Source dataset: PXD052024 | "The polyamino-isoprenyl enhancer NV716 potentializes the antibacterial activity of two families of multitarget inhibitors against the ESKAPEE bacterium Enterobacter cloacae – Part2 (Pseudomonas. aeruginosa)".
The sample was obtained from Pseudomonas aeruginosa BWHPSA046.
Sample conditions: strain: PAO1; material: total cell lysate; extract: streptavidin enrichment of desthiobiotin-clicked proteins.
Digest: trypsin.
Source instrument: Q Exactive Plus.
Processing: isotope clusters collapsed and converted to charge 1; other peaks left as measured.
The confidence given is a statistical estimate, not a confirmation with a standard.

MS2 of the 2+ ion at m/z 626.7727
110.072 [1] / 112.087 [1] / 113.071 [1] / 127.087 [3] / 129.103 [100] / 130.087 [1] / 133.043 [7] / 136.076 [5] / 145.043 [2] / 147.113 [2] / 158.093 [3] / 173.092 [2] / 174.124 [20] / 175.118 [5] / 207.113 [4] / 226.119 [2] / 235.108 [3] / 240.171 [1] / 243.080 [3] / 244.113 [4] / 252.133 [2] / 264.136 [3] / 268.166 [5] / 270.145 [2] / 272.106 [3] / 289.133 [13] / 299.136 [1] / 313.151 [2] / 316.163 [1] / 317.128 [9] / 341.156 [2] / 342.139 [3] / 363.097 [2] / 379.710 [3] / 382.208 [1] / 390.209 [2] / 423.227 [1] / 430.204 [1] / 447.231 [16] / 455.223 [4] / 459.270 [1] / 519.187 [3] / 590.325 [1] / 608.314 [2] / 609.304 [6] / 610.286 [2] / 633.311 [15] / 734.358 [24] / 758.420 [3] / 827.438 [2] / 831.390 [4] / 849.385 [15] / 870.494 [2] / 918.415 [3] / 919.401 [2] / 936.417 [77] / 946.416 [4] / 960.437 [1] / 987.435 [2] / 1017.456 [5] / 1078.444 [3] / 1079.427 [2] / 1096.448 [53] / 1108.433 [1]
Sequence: [Carbamidomethyl]-VC[Carbamidomethyl]SDTWGGSAR
How sure: 0.80
What each peak is:
Imm-R-NH3 112.087
a1 129.103
Imm-C(cam) 133.043
y1-NH3 158.093
y1 175.118
a2 289.133
y3-NH3 316.163
b2 317.128
internal C[Carbamidomethyl]SD 363.097
y4 390.209
y5-NH3 430.204
y5 447.231
b4 519.187
y6 633.311
y7 734.358
y8 849.385
y9-H2O 918.415
y9 936.417
y10-NH3 1079.427
y10 1096.448